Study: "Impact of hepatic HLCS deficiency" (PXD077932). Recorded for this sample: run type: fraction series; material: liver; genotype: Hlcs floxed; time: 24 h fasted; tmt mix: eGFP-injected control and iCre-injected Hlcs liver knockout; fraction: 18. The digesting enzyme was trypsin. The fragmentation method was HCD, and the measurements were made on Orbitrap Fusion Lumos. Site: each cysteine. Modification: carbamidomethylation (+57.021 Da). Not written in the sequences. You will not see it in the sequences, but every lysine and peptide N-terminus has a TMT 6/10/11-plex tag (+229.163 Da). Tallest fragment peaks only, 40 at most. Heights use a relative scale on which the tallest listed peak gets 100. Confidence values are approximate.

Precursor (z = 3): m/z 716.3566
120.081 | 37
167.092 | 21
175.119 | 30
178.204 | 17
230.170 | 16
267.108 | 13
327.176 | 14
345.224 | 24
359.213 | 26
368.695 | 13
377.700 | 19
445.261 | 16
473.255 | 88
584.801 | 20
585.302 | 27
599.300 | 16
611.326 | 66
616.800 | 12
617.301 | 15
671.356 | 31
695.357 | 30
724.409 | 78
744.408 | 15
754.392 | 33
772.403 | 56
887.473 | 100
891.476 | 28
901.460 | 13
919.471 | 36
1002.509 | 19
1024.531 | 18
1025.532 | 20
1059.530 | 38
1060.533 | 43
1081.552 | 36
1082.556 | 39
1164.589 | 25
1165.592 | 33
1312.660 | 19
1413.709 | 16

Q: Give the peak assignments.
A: 175.119 [y1]; 345.224 [y3]; 611.326 [y5]; 724.409 [y6]; 887.473 [y7]; 1024.531 [y8]; 1081.552 [y9]; 359.213 [b1]; 473.255 [b2]; 671.356 [b4]; 772.403 [b5]; 919.471 [b6]; 1164.589 [y10-CH4SO]; 754.392 [b5-H2O]; 901.460 [b6-H2O]; 1002.509 [b7-CH4SO]; 1059.530 [b8-CH4SO]; 445.261 [a2]; 744.408 [a5]; 891.476 [a6]; 267.108 [int. HE]; 120.081 [immonium F]; 230.170 [intact tag]; 1025.532 [y8 isotope]; 1060.533 [b8-CH4SO isotope]; 1082.556 [y9 isotope]; 1165.592 [y10-CH4SO isotope]

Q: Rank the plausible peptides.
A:
#1 ENPTTFM(+15.99)GHYLHEVAR (0.99)